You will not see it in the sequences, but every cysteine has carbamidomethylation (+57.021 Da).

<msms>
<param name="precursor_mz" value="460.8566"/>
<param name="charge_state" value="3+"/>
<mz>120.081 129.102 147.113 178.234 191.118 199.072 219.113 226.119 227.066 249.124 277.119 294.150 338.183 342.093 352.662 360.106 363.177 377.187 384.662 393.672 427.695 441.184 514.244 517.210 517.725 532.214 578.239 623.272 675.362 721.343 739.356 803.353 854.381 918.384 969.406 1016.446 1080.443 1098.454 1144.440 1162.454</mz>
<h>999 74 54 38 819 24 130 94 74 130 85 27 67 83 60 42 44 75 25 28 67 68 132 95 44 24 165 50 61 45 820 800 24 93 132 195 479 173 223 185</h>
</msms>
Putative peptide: AFEDDPQHM[Oxidation]M[Oxidation]K
Chance of being right: 99%
Mods: oxidation on M9 and oxidation on M10; Error: -0.4 ppm; From protein: Dipeptidyl peptidase 3 (LOC113495042, A0A7E5VMK3); Position in protein: 179-189; Taxon: Trichoplusia ni; Precursor neutral mass: 1379.548 Da
Fragment annotation: F immonium (120.081), y1-H2O (129.102), y1 (147.113), a2 (191.118), b2 (219.113), internal PQ (226.119), y2-NH3 (277.119), y2 (294.150), internal EDD-H2O (342.093), internal EDD (360.106), internal PQH (363.177), y3-CH4SO (377.187), y6-NH3++ (393.672), y3 (441.184), y4-CH4SO (514.244), y8++ (517.210), y4 (578.239), y6-CH4SO (739.356), y6 (803.353), y7-CH4SO (854.381), y7 (918.384), y8-CH4SO (969.406), y9-CH4SO (1098.454), y9-H2O (1144.440), y9 (1162.454)

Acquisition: The study's record names Spodoptera frugiperda and Trichoplusia ni. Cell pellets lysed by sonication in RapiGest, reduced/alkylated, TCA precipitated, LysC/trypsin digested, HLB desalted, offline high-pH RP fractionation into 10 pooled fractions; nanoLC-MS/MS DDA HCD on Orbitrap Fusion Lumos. Recorded for this sample: strain: High Five; material: cells; extract: tryptic peptides, high pH reversed-phase prefractionated; method: MaxQuant Andromeda peak list, HCD FTMS. The proteins had been digested by trypsin. Processing: isotope clusters collapsed and converted to charge 1; other peaks left as measured.